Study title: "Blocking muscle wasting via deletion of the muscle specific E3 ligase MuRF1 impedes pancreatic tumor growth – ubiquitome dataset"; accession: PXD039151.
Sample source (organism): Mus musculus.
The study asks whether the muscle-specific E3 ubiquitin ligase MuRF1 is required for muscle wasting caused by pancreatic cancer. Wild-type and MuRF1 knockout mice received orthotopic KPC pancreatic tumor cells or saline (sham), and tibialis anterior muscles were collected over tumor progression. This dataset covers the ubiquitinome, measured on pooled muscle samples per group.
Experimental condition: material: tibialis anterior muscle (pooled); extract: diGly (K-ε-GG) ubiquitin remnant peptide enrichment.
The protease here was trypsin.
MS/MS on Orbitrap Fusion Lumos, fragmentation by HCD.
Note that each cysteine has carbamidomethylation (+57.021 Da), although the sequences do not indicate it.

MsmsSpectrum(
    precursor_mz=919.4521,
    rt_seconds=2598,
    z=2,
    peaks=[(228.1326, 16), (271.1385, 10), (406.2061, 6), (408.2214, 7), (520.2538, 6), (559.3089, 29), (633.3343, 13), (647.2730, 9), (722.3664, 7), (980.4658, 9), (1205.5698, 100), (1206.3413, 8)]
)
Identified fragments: y10 = 1205.57, y5 = 559.31, b2 = 228.13, b4 = 633.33, y8 = 980.47, y6 = 722.37, internal YK(gg) = 406.21, internal NYK(gg) = 520.25
Top hit: LNYK(gg)PQEEYPDLSK
Conf.: highly likely, 90%
Chemical formula: C82H124N20O28 | Bond coverage: 5 of 13 | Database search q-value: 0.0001 | Protein: Creatine kinase M-type (Ckm, P07310) | Location: 12-25 | Measured neutral mass: 1836.890 Da